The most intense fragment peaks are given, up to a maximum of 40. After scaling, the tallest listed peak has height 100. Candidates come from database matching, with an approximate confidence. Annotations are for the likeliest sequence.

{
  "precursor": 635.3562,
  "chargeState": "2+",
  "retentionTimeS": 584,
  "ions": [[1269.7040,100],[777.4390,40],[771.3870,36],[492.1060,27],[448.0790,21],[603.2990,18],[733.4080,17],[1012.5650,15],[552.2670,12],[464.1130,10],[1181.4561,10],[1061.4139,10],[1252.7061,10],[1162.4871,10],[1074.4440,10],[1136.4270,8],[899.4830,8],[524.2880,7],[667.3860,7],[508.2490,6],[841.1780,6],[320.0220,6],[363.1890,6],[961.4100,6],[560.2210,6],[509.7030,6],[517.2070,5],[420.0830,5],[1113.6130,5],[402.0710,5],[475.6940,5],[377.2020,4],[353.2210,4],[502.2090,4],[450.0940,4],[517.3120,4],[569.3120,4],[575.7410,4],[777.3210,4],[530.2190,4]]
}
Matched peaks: 353.2210 b3-H2O, 377.2020 y3, 603.2990 y5, 771.3870 y7, 899.4830 y8, 1012.5650 y9, 1113.6130 y10, 1269.7040 precursor
Leading candidate: [+57.0215]-VTIKPAPETEK - likely
Observed mass: 1268.698 Da

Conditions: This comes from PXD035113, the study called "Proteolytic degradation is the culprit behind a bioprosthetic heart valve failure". Sample origin: Homo sapiens. Proteins were cut into peptides with trypsin. Mass spectrometer used: maXis.